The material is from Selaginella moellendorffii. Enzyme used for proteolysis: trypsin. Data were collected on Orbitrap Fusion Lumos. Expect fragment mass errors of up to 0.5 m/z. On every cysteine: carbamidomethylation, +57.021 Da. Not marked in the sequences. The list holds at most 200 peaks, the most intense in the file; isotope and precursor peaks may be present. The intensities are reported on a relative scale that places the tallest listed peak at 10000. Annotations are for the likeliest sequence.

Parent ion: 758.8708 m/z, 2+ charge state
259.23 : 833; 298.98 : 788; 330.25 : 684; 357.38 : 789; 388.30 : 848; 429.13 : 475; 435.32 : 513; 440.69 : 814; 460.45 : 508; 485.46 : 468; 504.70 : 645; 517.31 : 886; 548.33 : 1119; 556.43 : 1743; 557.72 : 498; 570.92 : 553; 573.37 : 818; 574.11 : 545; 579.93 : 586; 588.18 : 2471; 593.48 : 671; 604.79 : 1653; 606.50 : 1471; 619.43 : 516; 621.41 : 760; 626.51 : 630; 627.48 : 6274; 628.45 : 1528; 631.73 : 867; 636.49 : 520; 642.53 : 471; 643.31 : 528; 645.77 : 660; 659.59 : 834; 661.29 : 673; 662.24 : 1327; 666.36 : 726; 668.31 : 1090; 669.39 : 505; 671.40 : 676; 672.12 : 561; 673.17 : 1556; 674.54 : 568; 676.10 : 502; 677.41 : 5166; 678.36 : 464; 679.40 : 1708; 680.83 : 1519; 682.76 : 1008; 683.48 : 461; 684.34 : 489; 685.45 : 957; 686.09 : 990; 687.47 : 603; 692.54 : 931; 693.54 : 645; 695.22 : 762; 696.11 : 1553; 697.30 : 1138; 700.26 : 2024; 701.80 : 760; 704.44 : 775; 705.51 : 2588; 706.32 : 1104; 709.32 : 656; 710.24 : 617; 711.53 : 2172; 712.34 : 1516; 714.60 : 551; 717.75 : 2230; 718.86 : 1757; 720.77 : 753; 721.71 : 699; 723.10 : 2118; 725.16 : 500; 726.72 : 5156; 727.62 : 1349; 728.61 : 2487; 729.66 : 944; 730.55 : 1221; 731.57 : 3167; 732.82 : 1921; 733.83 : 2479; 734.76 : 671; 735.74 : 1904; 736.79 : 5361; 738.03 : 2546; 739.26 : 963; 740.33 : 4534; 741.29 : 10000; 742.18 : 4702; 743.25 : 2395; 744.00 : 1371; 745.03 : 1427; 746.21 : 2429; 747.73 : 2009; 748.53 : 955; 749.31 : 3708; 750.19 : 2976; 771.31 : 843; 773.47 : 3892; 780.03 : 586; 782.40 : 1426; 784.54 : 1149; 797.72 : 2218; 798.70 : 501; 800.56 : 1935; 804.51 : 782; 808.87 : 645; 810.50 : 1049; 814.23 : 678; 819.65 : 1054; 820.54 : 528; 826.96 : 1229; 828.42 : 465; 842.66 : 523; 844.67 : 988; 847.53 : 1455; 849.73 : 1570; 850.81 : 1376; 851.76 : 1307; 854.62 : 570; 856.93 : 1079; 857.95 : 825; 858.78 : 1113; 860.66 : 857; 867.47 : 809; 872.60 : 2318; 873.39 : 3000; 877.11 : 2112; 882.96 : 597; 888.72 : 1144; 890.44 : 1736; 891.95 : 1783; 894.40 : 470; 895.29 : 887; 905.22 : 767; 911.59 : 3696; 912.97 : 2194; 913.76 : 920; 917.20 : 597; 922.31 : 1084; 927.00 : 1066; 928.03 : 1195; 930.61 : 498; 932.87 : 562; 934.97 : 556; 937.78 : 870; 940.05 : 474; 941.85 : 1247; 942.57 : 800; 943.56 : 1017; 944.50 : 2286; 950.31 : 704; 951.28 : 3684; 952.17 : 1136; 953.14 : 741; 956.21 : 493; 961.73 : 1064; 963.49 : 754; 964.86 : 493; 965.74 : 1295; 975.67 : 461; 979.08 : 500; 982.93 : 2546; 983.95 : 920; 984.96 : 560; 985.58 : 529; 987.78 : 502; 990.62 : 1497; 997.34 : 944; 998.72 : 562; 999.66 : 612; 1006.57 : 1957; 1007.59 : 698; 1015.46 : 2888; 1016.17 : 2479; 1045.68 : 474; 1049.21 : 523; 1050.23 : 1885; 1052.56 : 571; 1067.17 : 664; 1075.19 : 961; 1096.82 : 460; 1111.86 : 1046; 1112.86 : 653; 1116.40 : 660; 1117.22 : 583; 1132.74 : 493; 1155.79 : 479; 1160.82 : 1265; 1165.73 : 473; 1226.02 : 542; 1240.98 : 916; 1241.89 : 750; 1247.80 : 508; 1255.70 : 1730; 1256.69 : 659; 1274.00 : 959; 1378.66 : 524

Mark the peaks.
y(3) +LPK 357.38
y(4) +Q 485.46
y(5) +A 556.43
y(6) +A 627.48
y(7) +V 726.72
y(8) +A 797.72
y(9) +N 911.59
y(11) +EA 1111.86
y(12) +E 1240.98
b(5) 606.50
b(8) +NAV 890.44
b(2)-H2O 259.23
b(3)-H2O 388.30
b(4)-H2O 517.31
b(7)-H2O 773.47
b(9)-H2O 943.56
b(9)-NH3 944.50
b(12)-H2O 1255.70
y(6) 13C 628.45
y(7) 13C 727.62
y(8) 13C 798.70
y(11) 13C 1112.86
y(12) 13C 1241.89

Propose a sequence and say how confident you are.
EM[Oxidation]EEANAVAAQLPK
Confidence in the match: 99%

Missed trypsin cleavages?
No.

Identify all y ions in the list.
y3, y4, y5, y6, y7, y8, y9, y11 and y12.